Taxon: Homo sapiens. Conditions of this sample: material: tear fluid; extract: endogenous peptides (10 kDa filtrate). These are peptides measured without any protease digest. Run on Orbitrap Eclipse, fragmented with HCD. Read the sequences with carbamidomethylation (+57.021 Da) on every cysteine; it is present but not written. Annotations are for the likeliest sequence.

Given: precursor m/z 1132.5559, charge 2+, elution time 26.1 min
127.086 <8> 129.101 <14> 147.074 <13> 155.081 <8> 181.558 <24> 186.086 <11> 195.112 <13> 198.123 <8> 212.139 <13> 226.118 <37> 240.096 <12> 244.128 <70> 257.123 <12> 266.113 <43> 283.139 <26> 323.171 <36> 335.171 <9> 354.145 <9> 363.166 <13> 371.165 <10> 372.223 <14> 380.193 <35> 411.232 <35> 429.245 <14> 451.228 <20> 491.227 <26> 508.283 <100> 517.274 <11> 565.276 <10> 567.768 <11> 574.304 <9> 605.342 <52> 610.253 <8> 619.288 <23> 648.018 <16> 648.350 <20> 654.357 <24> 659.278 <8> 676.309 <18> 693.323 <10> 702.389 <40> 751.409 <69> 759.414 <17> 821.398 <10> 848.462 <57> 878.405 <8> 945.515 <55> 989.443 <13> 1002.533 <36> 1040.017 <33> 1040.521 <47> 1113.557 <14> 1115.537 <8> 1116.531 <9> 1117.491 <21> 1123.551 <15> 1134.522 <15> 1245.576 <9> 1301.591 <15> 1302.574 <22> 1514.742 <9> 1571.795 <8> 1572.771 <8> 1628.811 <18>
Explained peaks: [(147.07, "y1+"), (244.13, "y2+"), (372.22, "y3+"), (429.25, "y4+"), (654.36, "y6+"), (751.41, "y7+"), (848.46, "y8+"), (945.52, "y9+"), (1002.53, "y10+"), (1514.74, "y14+"), (1571.80, "y15+"), (1628.81, "y16+"), (1040.02, "y20++"), (186.09, "b2+"), (283.14, "b3+"), (380.19, "b4+"), (693.32, "b7+"), (878.41, "b9+"), (1134.52, "b11+"), (226.12, "y2-H2O+"), (411.23, "y4-H2O+"), (1113.56, "y11-NH3+"), (266.11, "b3-NH3+"), (363.17, "b4-NH3+"), (491.23, "b5-NH3+"), (619.29, "b6-NH3+"), (676.31, "b7-NH3+"), (989.44, "b10-NH3+"), (1116.53, "b11-H2O+"), (1117.49, "b11-NH3+"), (1245.58, "b12-NH3+"), (1301.59, "b13-H2O+"), (1302.57, "b13-NH3+"), (1123.55, "precursor-H2O++"), (127.09, "int. GP-CO"), (155.08, "int. GP"), (195.11, "int. PP"), (257.12, "int. QQ"), (323.17, "int. PPQ"), (371.17, "int. QQGG"), (451.23, "int. PPQQ"), (508.28, "int. PPQGK"), (517.27, "int. PPPPQ"), (605.34, "int. PPPQGK"), (1040.52, "y20++ iso1")]
Likeliest peptide: QGPPQQGGQQQQGPPPPQGKPQ (prob. 0.99)
Elemental formula: C96H150N32O32 | Calculated mass: 2263.1094 Da | Precursor mass error: -5.4 ppm | Share of listed intensity explained: 82% | Backbone bonds with an ion: 17 of 21 | Taxon: Homo sapiens | Measured neutral mass: 2263.097 Da | Residues the ladder does not order: Q1-G2, P17-Q18